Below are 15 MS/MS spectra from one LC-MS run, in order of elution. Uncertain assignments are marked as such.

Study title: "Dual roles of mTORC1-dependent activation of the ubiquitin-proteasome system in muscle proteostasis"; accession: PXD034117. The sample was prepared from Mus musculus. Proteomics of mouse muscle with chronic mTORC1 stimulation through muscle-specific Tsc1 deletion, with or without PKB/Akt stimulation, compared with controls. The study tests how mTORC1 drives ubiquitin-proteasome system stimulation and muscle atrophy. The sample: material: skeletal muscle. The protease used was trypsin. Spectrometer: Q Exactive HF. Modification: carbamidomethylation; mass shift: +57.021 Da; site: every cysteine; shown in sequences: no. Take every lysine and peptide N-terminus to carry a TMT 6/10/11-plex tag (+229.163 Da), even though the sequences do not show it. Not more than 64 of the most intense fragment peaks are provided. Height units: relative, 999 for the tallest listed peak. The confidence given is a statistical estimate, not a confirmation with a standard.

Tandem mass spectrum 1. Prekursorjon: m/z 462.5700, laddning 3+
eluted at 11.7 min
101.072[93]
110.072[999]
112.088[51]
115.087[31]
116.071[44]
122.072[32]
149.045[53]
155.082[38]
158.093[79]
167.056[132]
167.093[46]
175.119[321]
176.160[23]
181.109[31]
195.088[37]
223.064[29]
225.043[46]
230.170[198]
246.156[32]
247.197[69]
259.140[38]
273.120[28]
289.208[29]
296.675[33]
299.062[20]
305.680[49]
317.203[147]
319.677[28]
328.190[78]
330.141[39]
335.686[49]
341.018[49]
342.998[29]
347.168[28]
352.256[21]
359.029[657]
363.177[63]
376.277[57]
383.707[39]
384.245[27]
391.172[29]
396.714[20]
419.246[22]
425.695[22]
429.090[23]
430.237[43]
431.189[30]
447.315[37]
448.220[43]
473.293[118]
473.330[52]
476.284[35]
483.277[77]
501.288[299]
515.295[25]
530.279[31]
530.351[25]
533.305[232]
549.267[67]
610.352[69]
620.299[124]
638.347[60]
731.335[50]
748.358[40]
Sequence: SPSHQATTGDR
How sure: 0.90
Modified residues: only the fixed ones
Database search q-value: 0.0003
Order not shown by the fragments: P2-S3, G9-D10
Identified fragments:
101.072 imm. Q
110.072 imm. H
112.088 imm. R-NH3
158.093 y1-NH3
175.119 y1
230.170 whole tag
273.120 y2-NH3
289.208 a1
317.203 b1
319.677 b4++
330.141 y3-NH3
347.168 y3
383.707 b5++
431.189 y4-NH3
448.220 y4
473.293 a3
483.277 b3-H2O
501.288 b3
549.267 y5
610.352 a4
620.299 y6
638.347 b4
731.335 y7-NH3
748.358 y7

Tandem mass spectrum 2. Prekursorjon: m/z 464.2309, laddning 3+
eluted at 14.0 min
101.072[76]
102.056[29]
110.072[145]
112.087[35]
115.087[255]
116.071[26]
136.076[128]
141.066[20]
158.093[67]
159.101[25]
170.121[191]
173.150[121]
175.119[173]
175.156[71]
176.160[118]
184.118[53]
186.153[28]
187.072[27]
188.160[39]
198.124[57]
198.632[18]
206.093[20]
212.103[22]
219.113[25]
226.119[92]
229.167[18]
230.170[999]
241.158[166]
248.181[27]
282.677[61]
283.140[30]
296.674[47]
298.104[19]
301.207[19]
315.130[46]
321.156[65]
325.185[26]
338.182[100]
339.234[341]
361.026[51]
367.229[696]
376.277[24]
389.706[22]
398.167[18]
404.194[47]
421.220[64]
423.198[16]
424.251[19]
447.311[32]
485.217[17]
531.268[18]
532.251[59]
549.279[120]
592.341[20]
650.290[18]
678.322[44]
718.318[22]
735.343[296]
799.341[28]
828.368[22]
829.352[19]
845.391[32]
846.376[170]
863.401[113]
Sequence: HPQGEQM(ox)YR
How sure: 0.99
Modified residues: oxidation on M7
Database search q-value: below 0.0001
Order not shown by the fragments: P2-Q3
Identified fragments:
101.072 imm. Q
102.056 imm. E
110.072 imm. H
112.087 imm. R-NH3
136.076 imm. Y
158.093 y1-NH3
175.119 y1
184.118 b1++
230.170 whole tag
283.140 int PQG
296.674 b3++
315.130 int QGE
321.156 y2-NH3
325.185 b4++
338.182 y2
339.234 a1
367.229 b1
389.706 b5++
421.220 y3-CH4SO
485.217 y3
549.279 y4-CH4SO
592.341 b3
678.322 y5-CH4SO
735.343 y6-CH4SO
799.341 y6
863.401 y7-CH4SO

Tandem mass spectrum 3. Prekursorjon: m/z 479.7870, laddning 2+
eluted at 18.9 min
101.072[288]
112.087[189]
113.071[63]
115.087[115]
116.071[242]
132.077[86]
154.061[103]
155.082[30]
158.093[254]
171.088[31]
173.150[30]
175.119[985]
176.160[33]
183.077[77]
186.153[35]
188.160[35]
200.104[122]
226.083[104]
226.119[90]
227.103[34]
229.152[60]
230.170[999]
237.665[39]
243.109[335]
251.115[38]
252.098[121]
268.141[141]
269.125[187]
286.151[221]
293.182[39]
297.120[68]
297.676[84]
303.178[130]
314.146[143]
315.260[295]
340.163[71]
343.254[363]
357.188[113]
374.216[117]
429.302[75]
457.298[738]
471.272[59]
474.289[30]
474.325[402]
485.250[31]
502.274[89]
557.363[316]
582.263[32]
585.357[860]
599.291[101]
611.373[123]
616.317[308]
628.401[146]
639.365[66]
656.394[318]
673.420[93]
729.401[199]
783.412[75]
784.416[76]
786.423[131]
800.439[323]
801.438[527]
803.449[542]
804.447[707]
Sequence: LNGAAQR
How sure: 0.60
Alternatives: LNGAQAR, probability 0.15; something else, probability 0.25
These differ by one swap of neighbours.
Identified fragments, taking the likeliest candidate:
101.072 imm. Q
112.087 imm. R-NH3
158.093 y1-NH3
175.119 y1
200.104 int GAA
230.170 whole tag
243.109 int NGA
286.151 y2-NH3
303.178 y2
314.146 int NGAA
315.260 a1
343.254 b1
357.188 y3-NH3
374.216 y3
429.302 a2
457.298 b2
471.272 precursor-NH3++
485.250 y5-NH3
502.274 y5
557.363 a4
585.357 b4
599.291 y6-NH3
616.317 y6
628.401 a5
639.365 b5-NH3
656.394 b5

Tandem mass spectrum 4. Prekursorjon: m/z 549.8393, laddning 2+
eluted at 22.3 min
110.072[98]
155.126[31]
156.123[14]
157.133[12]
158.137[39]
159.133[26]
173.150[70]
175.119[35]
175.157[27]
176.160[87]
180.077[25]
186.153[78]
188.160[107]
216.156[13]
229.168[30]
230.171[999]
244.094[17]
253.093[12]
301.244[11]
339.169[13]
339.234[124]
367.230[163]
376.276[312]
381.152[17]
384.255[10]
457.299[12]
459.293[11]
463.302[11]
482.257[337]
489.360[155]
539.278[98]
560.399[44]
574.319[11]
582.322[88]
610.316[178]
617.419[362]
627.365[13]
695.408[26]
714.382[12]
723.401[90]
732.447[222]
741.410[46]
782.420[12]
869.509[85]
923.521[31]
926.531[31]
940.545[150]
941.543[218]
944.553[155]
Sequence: HLMLLSR
How sure: 0.75
Alternatives: something else, probability 0.25
Identified fragments:
110.072 imm. H
175.119 y1
230.171 whole tag
339.234 a1
367.230 b1
732.447 y6

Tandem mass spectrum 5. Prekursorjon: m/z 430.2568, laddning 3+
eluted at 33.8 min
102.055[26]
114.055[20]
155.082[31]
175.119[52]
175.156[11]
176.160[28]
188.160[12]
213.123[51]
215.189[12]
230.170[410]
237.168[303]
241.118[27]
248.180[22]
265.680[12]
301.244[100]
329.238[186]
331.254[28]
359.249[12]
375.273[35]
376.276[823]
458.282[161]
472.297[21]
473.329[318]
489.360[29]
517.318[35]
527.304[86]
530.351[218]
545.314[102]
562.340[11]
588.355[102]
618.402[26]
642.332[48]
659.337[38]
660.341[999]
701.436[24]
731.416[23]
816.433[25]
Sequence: VESDVGPK
How sure: 0.99
Modified residues: only the fixed ones
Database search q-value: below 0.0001
Order not shown by the fragments: none
Identified fragments:
102.055 imm. E
155.082 int GP
230.170 whole tag
237.168 y2++
265.680 y3++
301.244 a1
329.238 b1
359.249 y1-NH3
376.276 y1
458.282 b2
473.329 y2
517.318 a3
527.304 b3-H2O
530.351 y3
545.314 b3
642.332 b4-H2O
660.341 b4
816.433 b6

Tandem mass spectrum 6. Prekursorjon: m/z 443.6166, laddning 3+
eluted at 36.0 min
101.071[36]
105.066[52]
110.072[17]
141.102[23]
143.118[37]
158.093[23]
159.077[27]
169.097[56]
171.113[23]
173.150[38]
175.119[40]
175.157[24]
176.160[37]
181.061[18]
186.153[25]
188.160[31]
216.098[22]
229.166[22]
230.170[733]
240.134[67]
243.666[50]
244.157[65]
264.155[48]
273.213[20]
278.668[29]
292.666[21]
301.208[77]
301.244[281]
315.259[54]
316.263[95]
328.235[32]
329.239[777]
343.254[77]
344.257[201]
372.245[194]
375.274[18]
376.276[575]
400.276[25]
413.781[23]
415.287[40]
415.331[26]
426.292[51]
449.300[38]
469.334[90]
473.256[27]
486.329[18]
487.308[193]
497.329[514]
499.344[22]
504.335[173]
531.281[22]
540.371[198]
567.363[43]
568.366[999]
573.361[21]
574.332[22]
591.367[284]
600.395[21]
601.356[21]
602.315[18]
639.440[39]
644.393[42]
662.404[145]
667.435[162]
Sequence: VPAAVASQK
How sure: 0.99
Modified residues: only the fixed ones
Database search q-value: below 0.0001
Order not shown by the fragments: none
Identified fragments:
101.071 imm. Q
141.102 int PA-CO
143.118 int AV-CO
159.077 int AS
169.097 int PA
171.113 int AV
216.098 int SQ
230.170 whole tag
240.134 int PAA
244.157 y2-NH3++
301.244 a1
329.239 b1
376.276 y1
426.292 b2
469.334 a3
487.308 y2-NH3
497.329 b3
504.335 y2
540.371 a4
568.366 b4
573.361 y3-H2O
591.367 y3
639.440 a5
644.393 y4-H2O
662.404 y4
667.435 b5

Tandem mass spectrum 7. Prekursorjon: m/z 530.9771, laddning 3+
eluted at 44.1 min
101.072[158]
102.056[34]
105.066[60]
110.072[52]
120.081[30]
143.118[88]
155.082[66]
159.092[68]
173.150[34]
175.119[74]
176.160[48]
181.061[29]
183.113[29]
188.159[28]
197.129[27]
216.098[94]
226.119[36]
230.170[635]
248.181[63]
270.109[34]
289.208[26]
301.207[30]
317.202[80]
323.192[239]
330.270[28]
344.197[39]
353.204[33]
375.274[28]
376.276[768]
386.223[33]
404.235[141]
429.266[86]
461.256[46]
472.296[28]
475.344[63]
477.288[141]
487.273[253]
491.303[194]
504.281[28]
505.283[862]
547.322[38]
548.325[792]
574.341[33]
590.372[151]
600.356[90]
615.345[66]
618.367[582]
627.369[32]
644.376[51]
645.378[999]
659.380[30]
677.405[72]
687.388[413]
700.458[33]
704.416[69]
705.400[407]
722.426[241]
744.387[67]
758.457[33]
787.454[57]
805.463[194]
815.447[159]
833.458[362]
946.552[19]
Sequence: SSTLSQLPGDK
How sure: 0.99
Modified residues: only the fixed ones
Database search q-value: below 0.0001
Order not shown by the fragments: none
Identified fragments:
101.072 imm. Q
155.082 int PG
216.098 int SQ
230.170 whole tag
270.109 int PGD
289.208 a1
317.202 b1
323.192 y4++
376.276 y1
386.223 b2-H2O
404.235 b2
477.288 a3
491.303 y2
505.283 b3
548.325 y3
590.372 a4
600.356 b4-H2O
618.367 b4
627.369 y4-H2O
645.378 y4
677.405 a5
687.388 b5-H2O
705.400 b5
758.457 y5
805.463 a6
815.447 b6-H2O
833.458 b6

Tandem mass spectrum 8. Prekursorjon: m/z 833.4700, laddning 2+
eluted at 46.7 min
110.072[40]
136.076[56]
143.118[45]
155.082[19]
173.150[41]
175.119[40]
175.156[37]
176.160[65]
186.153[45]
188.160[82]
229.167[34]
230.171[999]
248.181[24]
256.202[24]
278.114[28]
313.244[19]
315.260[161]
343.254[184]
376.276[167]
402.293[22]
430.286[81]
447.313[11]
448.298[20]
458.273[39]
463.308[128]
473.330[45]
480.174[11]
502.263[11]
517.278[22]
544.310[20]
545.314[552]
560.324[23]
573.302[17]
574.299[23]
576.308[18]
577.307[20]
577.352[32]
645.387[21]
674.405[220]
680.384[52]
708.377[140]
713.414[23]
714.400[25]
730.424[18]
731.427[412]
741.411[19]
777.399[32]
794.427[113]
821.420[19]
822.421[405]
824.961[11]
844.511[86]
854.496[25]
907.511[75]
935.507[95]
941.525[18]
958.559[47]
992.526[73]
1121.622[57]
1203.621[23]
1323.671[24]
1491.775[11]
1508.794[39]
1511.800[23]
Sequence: LSDYNIGPNSK
How sure: 0.99
Modified residues: only the fixed ones
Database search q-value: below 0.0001
Order not shown by the fragments: none
Identified fragments:
136.076 imm. Y
155.082 int GP
230.171 whole tag
278.114 int YN
315.260 a1
343.254 b1
376.276 y1
402.293 a2
430.286 b2
463.308 y2
480.174 int SDYN
545.314 b3
560.324 y3-NH3
577.352 y3
674.405 y4
680.384 a4
708.377 b4
713.414 y5-H2O
714.400 y5-NH3
731.427 y5
794.427 a5
822.421 b5
844.511 y6
907.511 a6
935.507 b6
941.525 y7-NH3
958.559 y7
992.526 b7
1121.622 y8
1203.621 b9
1323.671 y10

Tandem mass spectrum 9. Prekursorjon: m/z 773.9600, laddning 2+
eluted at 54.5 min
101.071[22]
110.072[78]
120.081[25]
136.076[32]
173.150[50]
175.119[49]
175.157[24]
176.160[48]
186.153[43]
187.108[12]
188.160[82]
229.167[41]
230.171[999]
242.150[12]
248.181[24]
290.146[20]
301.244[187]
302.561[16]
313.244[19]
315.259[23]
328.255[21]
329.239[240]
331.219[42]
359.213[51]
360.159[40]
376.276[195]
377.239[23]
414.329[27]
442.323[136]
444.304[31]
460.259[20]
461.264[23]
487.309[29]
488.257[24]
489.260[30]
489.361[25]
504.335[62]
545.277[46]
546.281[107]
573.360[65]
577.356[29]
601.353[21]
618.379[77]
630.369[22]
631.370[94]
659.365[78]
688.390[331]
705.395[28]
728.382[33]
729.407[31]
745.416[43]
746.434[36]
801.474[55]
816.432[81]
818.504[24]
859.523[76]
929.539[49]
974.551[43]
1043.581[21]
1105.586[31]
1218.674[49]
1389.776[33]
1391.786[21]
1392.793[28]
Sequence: VLMDLQNQK
How sure: 0.99
Modified residues: only the fixed ones
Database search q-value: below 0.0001
Order not shown by the fragments: none
Identified fragments:
101.071 imm. Q
230.171 whole tag
242.150 int LQ
301.244 a1
329.239 b1
360.159 int LMD
376.276 y1
414.329 a2
442.323 b2
487.309 y2-NH3
504.335 y2
573.360 b3
601.353 y3-NH3
618.379 y3
688.390 b4
729.407 y4-NH3
746.434 y4
801.474 b5
859.523 y5
929.539 b6
974.551 y6
1043.581 b7
1105.586 y7
1218.674 y8

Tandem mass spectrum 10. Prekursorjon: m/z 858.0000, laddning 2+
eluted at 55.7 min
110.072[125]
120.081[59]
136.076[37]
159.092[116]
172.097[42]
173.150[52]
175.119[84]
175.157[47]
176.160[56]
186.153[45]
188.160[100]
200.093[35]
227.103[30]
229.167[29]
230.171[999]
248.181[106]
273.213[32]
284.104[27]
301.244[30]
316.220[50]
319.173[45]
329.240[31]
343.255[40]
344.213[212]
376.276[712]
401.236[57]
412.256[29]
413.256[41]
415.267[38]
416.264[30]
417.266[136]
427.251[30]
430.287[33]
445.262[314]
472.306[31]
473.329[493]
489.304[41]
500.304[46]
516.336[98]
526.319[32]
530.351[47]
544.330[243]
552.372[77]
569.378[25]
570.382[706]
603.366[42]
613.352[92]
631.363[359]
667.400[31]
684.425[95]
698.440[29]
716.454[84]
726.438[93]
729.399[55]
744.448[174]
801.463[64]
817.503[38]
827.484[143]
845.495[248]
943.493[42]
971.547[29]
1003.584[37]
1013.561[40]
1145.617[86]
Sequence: NTVSLTWNPPK
How sure: 0.99
Modified residues: only the fixed ones
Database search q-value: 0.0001
Order not shown by the fragments: none
Identified fragments:
159.092 imm. W
230.171 whole tag
316.220 a1
344.213 b1
376.276 y1
417.266 a2
427.251 b2-H2O
445.262 b2
473.329 y2
516.336 a3
526.319 b3-H2O
544.330 b3
552.372 y3-H2O
570.382 y3
603.366 a4
613.352 b4-H2O
631.363 b4
667.400 y4-NH3
684.425 y4
716.454 a5
726.438 b5-H2O
744.448 b5
817.503 a6
827.484 b6-H2O
845.495 b6
971.547 y6
1013.561 b7-H2O
1145.617 b8

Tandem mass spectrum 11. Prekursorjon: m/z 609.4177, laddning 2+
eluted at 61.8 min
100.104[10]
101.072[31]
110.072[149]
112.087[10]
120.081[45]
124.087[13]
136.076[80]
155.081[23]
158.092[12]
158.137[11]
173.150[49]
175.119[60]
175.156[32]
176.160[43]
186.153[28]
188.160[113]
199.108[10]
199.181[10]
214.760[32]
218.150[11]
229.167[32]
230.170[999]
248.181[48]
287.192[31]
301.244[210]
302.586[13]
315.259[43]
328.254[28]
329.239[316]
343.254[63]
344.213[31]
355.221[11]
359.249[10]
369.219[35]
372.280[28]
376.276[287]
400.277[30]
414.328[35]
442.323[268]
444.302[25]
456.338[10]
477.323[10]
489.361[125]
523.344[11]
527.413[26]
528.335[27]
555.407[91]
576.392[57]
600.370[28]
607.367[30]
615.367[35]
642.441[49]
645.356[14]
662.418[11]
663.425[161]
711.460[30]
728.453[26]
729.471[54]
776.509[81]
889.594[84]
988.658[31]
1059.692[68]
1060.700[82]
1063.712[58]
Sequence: VLLSSLK
How sure: 0.50
Alternatives: VLISSLK, probability 0.50
The I/L forms fit the peaks equally well.
Identified fragments, taking the likeliest candidate:
230.170 whole tag
301.244 a1
329.239 b1
359.249 y1-NH3
376.276 y1
414.328 a2
442.323 b2
489.361 y2
527.413 a3
555.407 b3
576.392 y3
642.441 b4
663.425 y4
711.460 b5-H2O
729.471 b5
776.509 y5
889.594 y6

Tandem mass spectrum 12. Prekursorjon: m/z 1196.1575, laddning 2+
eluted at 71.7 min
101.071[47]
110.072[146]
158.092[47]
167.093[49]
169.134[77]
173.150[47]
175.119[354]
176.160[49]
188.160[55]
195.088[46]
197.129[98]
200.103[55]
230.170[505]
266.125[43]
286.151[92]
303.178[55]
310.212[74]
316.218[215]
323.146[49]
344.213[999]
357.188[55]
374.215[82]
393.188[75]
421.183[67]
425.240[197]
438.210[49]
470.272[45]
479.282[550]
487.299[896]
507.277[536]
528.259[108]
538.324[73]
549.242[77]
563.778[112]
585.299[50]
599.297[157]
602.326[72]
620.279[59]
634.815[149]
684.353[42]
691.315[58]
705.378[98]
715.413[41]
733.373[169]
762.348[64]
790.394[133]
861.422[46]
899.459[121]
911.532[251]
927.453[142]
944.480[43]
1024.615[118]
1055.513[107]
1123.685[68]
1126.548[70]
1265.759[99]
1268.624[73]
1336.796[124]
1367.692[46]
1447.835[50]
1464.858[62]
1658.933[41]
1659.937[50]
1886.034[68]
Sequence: NYPEGHQAAAVLPVLDLAQR
How sure: 0.99
Modified residues: only the fixed ones
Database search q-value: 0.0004
Order not shown by the fragments: P3-E4, P13-V14
Identified fragments:
101.071 imm. Q
110.072 imm. H
158.092 y1-NH3
167.093 int GH-CO
169.134 int PV-CO
175.119 y1
195.088 int GH
197.129 int PV
200.103 int QA
230.170 whole tag
266.125 int HQ
286.151 y2-NH3
303.178 y2
310.212 int VLP
316.218 a1
323.146 int GHQ
344.213 b1
357.188 y3-NH3
374.215 y3
421.183 int PEGH
425.240 int PVLD
470.272 y4-NH3
479.282 a2
487.299 y4
507.277 b2
538.324 int PVLDL
549.242 int PEGHQ
585.299 y5-NH3
602.326 y5
620.279 int PEGHQA
634.815 b10++
684.353 b11++
705.378 a4
715.413 y6
733.373 b4
790.394 b5
899.459 a6
911.532 y8
927.453 b6
1024.615 y9
1055.513 b7
1123.685 y10
1126.548 b8
1265.759 y12
1268.624 b10
1336.796 y13
1367.692 b11
1447.835 y14-NH3
1464.858 y14
1658.933 y16
1659.937 y16 isotope

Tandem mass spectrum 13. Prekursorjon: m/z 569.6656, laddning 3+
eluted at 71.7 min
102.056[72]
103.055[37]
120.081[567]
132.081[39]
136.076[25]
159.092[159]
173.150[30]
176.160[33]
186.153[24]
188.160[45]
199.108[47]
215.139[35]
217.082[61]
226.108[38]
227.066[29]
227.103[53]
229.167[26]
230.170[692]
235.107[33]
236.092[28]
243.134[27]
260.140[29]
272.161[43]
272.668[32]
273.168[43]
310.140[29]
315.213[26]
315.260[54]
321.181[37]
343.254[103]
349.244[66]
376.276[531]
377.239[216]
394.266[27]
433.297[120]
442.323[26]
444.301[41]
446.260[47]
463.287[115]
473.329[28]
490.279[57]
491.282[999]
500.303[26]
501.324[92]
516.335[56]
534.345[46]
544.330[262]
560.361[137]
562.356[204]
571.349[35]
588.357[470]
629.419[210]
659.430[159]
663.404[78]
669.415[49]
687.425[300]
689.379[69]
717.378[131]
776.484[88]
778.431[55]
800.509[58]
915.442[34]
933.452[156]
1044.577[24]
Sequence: LTGSVLEDTWK
How sure: 0.99
Modified residues: only the fixed ones
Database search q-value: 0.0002
Order not shown by the fragments: none
Identified fragments:
102.056 imm. E
159.092 imm. W
230.170 whole tag
273.168 y2-NH3++
315.260 a1
343.254 b1
376.276 y1
444.301 b2
473.329 a3
501.324 b3
560.361 a4
562.356 y2
588.357 b4
659.430 a5
663.404 y3
669.415 b5-H2O
687.425 b5
778.431 y4
800.509 b6
1044.577 b8

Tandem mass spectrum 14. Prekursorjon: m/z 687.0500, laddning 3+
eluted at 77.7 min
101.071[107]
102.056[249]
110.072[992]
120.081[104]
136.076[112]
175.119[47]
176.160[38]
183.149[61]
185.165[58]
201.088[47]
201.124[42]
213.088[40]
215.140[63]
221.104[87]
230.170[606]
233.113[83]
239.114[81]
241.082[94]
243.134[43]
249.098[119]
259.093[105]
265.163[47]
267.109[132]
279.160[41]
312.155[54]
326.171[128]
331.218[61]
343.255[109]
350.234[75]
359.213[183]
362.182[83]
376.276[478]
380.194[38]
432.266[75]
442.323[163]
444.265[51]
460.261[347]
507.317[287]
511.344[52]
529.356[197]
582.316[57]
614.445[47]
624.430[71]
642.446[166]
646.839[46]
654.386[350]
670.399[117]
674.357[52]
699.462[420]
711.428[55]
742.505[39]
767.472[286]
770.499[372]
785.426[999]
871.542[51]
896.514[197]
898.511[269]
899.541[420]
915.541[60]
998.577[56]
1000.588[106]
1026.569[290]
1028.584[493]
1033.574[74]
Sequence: ETPLDLQHELFMK
How sure: 0.99
Modified residues: only the fixed ones
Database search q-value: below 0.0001
Order not shown by the fragments: P3-L4
Identified fragments:
101.071 imm. Q
102.056 imm. E
110.072 imm. H
120.081 imm. F
215.140 int EL-CO
230.170 whole tag
239.114 int HE-CO
243.134 int EL
249.098 int HE-H2O
267.109 int HE
326.171 int PLD
331.218 a1
359.213 b1
362.182 int HEL-H2O
376.276 y1
380.194 int HEL
432.266 a2
460.261 b2
507.317 y2
582.316 b8++
646.839 b9++
654.386 y3
670.399 b4
767.472 y4
785.426 b5
896.514 y5
898.511 b6
998.577 a7
1026.569 b7
1033.574 y6

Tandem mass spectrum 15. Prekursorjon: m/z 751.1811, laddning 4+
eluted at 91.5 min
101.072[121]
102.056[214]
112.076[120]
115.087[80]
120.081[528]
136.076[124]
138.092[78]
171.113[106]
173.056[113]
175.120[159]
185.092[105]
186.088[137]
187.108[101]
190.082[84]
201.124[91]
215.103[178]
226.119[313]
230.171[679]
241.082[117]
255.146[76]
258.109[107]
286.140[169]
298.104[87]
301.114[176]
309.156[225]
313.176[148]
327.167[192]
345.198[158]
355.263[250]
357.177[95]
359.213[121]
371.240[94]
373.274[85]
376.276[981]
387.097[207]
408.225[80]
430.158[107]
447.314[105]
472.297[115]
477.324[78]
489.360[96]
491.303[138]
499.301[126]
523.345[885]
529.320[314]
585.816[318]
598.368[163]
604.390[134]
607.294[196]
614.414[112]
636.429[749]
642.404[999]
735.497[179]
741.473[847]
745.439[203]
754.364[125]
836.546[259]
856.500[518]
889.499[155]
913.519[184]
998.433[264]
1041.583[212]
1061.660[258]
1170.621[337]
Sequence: ELGLVDGQELAVADVTTPQTVLFK
How sure: 0.99
Modified residues: only the fixed ones
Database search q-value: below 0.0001
Order not shown by the fragments: L10-T17, P18-Q19
Identified fragments:
101.072 imm. Q
102.056 imm. E
120.081 imm. F
171.113 int LG
173.056 int DG
186.088 int GQ
187.108 int VD-CO
201.124 int VT
215.103 int VD
226.119 int PQ
230.171 whole tag
258.109 int QE
286.140 int VAD
301.114 int DGQ
309.156 int TPQ-H2O
327.167 int TPQ
357.177 int AVAD
359.213 b1
376.276 y1
430.158 int DGQE
472.297 b2
523.345 y2
529.320 b3
636.429 y3
642.404 b4
735.497 y4
741.473 b5
836.546 y5
856.500 b6
913.519 b7
1041.583 b8
1061.660 y7
1170.621 b9